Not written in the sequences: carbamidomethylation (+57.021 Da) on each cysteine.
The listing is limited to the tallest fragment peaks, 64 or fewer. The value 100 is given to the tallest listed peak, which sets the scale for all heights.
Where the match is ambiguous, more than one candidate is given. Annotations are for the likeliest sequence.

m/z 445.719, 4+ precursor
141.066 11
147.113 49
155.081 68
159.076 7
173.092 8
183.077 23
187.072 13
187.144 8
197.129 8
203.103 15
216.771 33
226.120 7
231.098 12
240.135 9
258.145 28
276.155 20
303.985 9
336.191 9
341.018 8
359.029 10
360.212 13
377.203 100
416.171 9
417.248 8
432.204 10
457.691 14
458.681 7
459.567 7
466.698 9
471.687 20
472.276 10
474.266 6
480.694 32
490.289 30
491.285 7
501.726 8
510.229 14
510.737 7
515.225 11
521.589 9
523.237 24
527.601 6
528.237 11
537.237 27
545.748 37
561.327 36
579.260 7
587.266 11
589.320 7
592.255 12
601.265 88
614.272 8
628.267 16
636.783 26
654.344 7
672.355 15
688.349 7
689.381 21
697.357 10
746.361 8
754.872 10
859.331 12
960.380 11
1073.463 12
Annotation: 147.113 = y1; 159.076 = int. AD-CO; 173.092 = a2; 183.077 = b2-H2O; 187.072 = int. AD; 203.103 = int. TE-CO; 231.098 = int. TE; 258.145 = y2-H2O; 276.155 = y2; 336.191 = y6-H2O++; 377.203 = y3; 472.276 = y4-H2O; 480.694 = b9-H2O++; 490.289 = y4; 537.237 = b10-H2O++; 561.327 = y5; 589.320 = y10++; 601.265 = b11-H2O++; 636.783 = b12-H2O++; 672.355 = y6-NH3; 688.349 = y12-H2O++; 689.381 = y6; 697.357 = y12++; 746.361 = y13-NH3++; 754.872 = y13++; 859.331 = b8-H2O; 960.380 = b9-H2O; 1073.463 = b10-H2O
Sequence: EAADSEHHTLQALTEK - 99%
PTMs: none; Molecular formula: C74H118N22O29; Bonds covered: 9 of 15; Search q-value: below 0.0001; From protein: Cytoskeleton associated protein 4 (CKAP4, F1ME65); Species: Bos taurus; Neutral mass: 1778.847 Da

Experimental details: Organism: Bos taurus. Proteolysis was carried out with trypsin. Fragment spectra were generated by HCD and measured on Q Exactive.